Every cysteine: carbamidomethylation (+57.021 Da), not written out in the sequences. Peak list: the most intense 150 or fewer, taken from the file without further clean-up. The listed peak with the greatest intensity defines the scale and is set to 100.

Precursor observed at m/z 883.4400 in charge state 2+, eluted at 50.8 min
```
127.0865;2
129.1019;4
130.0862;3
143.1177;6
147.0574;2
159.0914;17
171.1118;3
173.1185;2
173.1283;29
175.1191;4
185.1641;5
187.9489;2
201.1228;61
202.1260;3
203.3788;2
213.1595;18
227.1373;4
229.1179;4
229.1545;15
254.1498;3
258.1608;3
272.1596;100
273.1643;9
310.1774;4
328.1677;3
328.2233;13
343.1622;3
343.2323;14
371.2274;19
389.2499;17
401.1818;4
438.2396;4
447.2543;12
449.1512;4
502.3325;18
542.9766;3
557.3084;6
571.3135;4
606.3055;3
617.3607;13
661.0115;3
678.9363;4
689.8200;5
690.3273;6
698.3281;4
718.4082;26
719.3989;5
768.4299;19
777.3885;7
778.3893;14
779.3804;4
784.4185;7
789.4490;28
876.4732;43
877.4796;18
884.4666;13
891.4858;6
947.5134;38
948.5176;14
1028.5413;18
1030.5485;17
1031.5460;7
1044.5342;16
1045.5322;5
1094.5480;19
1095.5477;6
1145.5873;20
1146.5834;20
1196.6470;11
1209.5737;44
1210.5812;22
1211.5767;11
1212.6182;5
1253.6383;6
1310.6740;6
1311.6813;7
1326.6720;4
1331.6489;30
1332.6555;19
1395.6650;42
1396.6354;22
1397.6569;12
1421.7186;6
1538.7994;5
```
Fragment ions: y1 +R 175.1191, y3 +TL 389.2499, y4 +I 502.3325, y5 +D 617.3607, y6 +T 718.4082, y7 +A 789.4490, y8 +S 876.4732, y9 +A 947.5134, y10 +M[Oxidation] 1094.5480, y11 +D 1209.5737, y12 +W 1395.6650, y12^2 698.3281, b2 +SI 201.1228, b3 +A 272.1596, b4 +V 371.2274, b5 +W 557.3084, y10-CH4SO 1030.5485, y12-CH4SO 1331.6489, y12-NH3^2 689.8200, b3-H2O 254.1498, a2 173.1283, a4 343.2323, internal AV-CO 143.1177, internal AV 171.1118, internal DI 229.1179, internal ITL 328.2233, internal VWD 401.1818, internal WDM[Oxidation] 449.1512, imm. W 159.0914, b2 13C 202.1260, b3 13C 273.1643, y12-NH3^2 13C 690.3273, y8 13C 877.4796, y9 13C 948.5176, y10-CH4SO 13C 1031.5460, y10 13C 1095.5477, y11 13C 1210.5812, y11 13C2 1211.5767, y12-CH4SO 13C 1332.6555
First choice: SIAVWDM[Oxidation]ASATDITLR - 99%
Mods: oxidation on M7 | Molecular formula: C76H124N20O26S | Intensity explained: 69% | Bonds covered: 13 of 15 | Protein match: F-box/WD repeat-containing protein 11 (FBXW11, Q9UKB1) | Location: 341-356 | Stretches of unproven order: S1-I2, T14-L15

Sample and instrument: Species of origin: Homo sapiens. Proteolytic enzyme: trypsin. The technique used to fragment the peptides was HCD.